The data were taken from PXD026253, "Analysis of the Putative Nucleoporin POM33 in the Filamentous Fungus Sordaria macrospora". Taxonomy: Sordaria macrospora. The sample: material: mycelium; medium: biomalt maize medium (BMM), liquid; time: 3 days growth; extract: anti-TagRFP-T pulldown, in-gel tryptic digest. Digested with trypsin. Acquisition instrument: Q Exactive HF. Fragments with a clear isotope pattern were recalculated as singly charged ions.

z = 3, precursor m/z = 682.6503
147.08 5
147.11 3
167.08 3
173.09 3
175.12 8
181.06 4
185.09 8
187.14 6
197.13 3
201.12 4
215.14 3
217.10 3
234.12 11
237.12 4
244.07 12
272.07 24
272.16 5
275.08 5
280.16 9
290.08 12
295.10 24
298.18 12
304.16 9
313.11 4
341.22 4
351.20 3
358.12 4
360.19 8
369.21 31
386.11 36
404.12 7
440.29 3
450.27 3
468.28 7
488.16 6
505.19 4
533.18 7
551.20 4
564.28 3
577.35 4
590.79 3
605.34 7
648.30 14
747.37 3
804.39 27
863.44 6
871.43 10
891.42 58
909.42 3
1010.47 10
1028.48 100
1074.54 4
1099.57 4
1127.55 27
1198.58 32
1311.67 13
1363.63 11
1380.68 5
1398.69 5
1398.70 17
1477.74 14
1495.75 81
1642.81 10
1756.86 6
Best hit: EC[Carbamidomethyl]NFPSIAVHSGVSQEER (prob. 0.99)
Formula: C85H132N26O31S
Theoretical neutral mass: 2044.9273 Da
Precursor mass error: +0.9 ppm
Share of listed intensity explained: 77%
From protein: ATP-dependent RNA helicase SUB2 (SMACR_05233, A0A8S8ZT97)
Taxon: Sordaria macrospora
Measured neutral mass: 2044.929 Da
Interpreted peaks: 175.12 (y1), 304.16 (y2), 648.30 (y5), 747.37 (y6), 804.39 (y7), 891.42 (y8), 1028.48 (y9), 1127.55 (y10), 564.28 (y10^2), 1198.58 (y11), 1311.67 (y12), 1398.69 (y13), 1495.75 (y14), 1642.81 (y15), 1756.86 (y16), 290.08 (b2), 404.12 (b3), 551.20 (b4), 1010.47 (y9-18), 590.79 (y11-18^2), 1380.68 (y13-18), 1477.74 (y14-18), 272.07 (b2-18), 386.11 (b3-18), 533.18 (b4-18), 167.08 (internal PS-18), 185.09 (internal PS), 201.12 (internal SI), 272.16 (internal SIA), 275.08 (internal C[Carbamidomethyl]N), 280.16 (internal PSI-18), 298.18 (internal PSI), 369.21 (internal PSIA), 468.28 (internal PSIAV), 605.34 (internal PSIAVH)